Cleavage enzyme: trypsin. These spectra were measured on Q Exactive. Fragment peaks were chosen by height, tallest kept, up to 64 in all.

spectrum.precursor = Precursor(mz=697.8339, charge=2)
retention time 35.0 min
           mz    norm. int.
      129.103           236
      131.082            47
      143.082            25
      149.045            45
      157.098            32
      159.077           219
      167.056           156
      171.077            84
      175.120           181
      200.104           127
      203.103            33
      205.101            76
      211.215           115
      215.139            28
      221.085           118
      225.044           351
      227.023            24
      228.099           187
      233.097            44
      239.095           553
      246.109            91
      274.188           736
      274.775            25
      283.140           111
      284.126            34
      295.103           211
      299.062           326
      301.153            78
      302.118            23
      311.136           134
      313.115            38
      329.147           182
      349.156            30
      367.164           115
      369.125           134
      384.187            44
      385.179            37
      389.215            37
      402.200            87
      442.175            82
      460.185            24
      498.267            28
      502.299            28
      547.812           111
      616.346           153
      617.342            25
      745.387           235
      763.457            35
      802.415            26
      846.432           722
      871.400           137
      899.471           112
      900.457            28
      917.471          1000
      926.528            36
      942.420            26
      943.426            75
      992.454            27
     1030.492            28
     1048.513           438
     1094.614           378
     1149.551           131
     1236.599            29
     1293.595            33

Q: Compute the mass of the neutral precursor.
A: The neutral mass is 1393.653 Da, from (m/z − 1.00728) × 2.

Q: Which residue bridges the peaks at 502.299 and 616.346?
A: The observed gap, 114.047, agrees with the residue mass of asparagine (N), 114.043.

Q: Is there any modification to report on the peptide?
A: None to report.

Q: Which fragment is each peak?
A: 175.12 is y1 +R; 274.19 is y2 +V; 389.22 is y3 +D; 502.30 is y4 +L; 616.35 is y5 +N; 745.39 is y6 +E; 846.43 is y7 +T; 917.47 is y8 +A; 1048.51 is y9 +M; 1149.55 is y10 +T; 1236.60 is y11 +S; 159.08 is b2 +TG; 246.11 is b3 +S; 1030.49 is y9-H2O; 228.10 is b3-H2O; 329.15 is b4-H2O; 460.19 is b5-H2O; 131.08 is a2; 205.10 is internal TM-CO; 233.10 is internal TM

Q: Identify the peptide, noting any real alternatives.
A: {"TGSTMATENLDVR": "very strong, 99%"}